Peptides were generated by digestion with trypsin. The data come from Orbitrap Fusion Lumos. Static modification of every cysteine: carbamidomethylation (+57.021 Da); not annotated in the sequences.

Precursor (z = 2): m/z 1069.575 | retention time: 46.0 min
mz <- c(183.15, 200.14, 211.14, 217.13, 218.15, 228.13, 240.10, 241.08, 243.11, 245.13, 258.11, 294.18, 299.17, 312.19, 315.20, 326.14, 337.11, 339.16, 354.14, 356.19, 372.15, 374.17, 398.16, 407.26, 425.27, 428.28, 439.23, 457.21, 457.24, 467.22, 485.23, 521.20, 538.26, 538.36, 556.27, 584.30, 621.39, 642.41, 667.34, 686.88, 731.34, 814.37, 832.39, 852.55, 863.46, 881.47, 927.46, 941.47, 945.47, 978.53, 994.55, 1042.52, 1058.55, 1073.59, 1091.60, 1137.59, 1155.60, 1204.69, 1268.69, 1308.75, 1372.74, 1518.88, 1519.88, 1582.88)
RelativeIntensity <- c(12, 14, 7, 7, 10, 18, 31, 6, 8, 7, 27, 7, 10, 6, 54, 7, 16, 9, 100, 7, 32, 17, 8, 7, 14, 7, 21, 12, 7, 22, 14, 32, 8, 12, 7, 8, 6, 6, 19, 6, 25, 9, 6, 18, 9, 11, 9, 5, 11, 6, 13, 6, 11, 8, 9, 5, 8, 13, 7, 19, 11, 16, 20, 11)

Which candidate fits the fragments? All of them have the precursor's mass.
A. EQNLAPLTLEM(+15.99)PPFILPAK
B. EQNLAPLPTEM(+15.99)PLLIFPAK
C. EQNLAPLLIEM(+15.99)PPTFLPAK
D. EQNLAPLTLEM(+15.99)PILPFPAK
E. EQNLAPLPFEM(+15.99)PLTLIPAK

E. The b and y ion matches total 10 for A, 10 for B, 10 for C, 9 for D and 13 for E.

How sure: very high
Fragment matches:
internal PL-CO: 183.15
y2-H2O: 200.14
internal PL: 211.14
internal PF-CO: 217.13
y2: 218.15
internal NL: 228.13
b2-H2O: 240.10
b2-NH3: 241.08
internal QN: 243.11
internal PF: 245.13
b2: 258.11
internal PLT-H2O: 294.18
internal NLA: 299.17
internal PLT: 312.19
y3: 315.20
b3-H2O: 354.14
internal QNL: 356.19
b3: 372.15
internal PFE: 374.17
internal PLTL: 425.27
y4: 428.28
a4: 457.24
b4-H2O: 467.22
b4: 485.23
internal PFEM(+15.99): 521.20
b5-H2O: 538.26
internal PLTLI: 538.36
b5: 556.27
internal PLPFE: 584.30
y6: 642.41
y12++: 686.88
internal PLPFEM(+15.99): 731.34
y8: 852.55
b8: 863.46
y12-CH4SO: 1308.75
y12: 1372.74
y14-CH4SO: 1518.88
y14-CH4SO isotope: 1519.88
y14: 1582.88